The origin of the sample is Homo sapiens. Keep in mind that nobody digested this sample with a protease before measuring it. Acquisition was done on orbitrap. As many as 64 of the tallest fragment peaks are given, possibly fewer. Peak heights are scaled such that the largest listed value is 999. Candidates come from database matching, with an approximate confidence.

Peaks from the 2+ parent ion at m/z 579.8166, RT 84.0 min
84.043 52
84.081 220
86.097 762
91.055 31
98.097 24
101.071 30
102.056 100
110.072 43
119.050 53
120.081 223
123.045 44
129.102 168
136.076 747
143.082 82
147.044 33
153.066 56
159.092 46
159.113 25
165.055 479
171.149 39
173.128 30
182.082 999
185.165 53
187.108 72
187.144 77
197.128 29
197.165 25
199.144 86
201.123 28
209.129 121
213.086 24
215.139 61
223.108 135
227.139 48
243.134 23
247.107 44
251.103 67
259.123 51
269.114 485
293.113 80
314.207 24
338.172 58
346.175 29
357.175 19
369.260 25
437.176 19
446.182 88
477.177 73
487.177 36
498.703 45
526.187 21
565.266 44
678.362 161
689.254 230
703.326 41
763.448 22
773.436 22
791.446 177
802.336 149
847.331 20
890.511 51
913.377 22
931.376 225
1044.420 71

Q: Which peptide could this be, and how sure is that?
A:
1. KWYSILVSY	0.99

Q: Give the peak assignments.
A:
| m/z | ion |
|---|---|
| 182.082 | y1 |
| 86.097 | Imm-L/I |
| 136.076 | Imm-Y |
| 269.114 | y2 |
| 84.081 | Imm-K-NH3 |
| 791.446 | b6 |
| 678.362 | b5 |
| 187.108 | int(VS) |
| 251.103 | y2-H2O |
| 890.511 | b7 |
| 159.092 | Imm-W |
| 173.128 | int(SI-CO) |
| 201.123 | int(SI) |
| 159.113 | int(VS-CO) |
| 314.207 | int(SIL) |
| 773.436 | b6-H2O |
| 763.448 | a6 |

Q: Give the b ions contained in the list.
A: b5, b6 and b7.

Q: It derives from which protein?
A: PiggyBac transposable element-derived protein 1 (PGBD1, Q96JS3), residues 757 to 765.